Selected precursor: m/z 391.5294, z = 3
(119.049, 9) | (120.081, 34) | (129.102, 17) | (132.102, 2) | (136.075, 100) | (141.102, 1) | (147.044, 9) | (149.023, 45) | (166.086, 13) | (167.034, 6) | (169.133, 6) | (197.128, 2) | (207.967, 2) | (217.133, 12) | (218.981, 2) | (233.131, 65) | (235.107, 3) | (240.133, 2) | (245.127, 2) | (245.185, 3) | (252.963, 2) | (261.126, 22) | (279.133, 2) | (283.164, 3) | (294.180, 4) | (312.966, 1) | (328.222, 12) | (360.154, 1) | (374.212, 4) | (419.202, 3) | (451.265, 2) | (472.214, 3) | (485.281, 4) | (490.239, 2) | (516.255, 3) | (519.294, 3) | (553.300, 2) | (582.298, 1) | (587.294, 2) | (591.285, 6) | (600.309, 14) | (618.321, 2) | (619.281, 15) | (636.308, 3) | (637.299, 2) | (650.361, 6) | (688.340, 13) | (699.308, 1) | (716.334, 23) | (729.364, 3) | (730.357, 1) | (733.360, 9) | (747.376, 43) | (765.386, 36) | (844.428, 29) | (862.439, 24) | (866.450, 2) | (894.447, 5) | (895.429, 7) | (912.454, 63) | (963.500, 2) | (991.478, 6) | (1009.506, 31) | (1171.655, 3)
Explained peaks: y1 +F at 166.09, y2 +K at 294.18, y5 +RAE at 650.36, y6 +D at 765.39, y7 +F at 912.45, y8 +P at 1009.51, y6-H2O at 747.38, y7-H2O at 894.45, y7-NH3 at 895.43, internal PF-CO at 217.13, internal PF at 245.13, internal PFD at 360.15, internal FDR at 419.20, internal DRAE at 472.21, internal RAEK at 485.28, internal FDRA at 490.24, internal PFDR at 516.26, internal PFDRA at 587.29, internal PFDRAE at 716.33, immonium F at 120.08, immonium Y at 136.08
Proposed sequence: YPFDRAEKF
Assignment confidence: confident
Modified residues: none
Precursor mass error: +0.1 ppm
Explained intensity: 52%
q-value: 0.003
Residues whose order the peaks leave open: R5-E7

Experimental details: Experimental condition: organism: Homo sapiens infected with Mycobacterium bovis BCG; strain: THP-1; material: macrophage-like cells (PMA-differentiated); treatment: infection with BCG-GFP; extract: HLA class I-bound peptides (W6/32 immunoprecipitation); fraction: pooled even HPLC fractions. Was there a digestion step? No, the peptides were measured without protease treatment. Spectra were acquired on Orbitrap Fusion Lumos.